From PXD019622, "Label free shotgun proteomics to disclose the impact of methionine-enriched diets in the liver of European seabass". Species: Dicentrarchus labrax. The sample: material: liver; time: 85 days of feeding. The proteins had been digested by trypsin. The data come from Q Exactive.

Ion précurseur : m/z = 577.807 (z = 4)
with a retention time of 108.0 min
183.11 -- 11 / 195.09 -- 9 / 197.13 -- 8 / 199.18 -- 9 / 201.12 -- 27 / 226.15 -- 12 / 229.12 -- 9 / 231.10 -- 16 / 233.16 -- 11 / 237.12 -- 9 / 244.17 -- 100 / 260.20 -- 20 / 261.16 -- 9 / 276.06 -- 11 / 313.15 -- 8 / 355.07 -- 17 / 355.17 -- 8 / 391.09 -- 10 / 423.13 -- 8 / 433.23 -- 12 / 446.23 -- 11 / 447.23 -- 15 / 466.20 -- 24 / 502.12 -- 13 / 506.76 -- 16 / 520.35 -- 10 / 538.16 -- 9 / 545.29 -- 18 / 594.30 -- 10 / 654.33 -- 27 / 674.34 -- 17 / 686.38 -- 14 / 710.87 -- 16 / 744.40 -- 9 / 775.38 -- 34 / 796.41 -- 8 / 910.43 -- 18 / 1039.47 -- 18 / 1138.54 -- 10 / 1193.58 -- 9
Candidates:
#1 VKDEQLHSGLAELLTEVSDPK [90%]
Modifications: none | Theoretical neutral mass: 2307.1958 Da | Bonds covered: 7 of 20 | Observed mass: 2307.199 Da | Order not shown by the fragments: V1-E12, S18-D19, P20-K21
Explained peaks:
y2-H2O: 226.15
y2: 244.17
y4: 446.23
y5: 545.29
b12²⁺: 654.33
y6: 674.34
b13²⁺: 710.87
y7: 775.38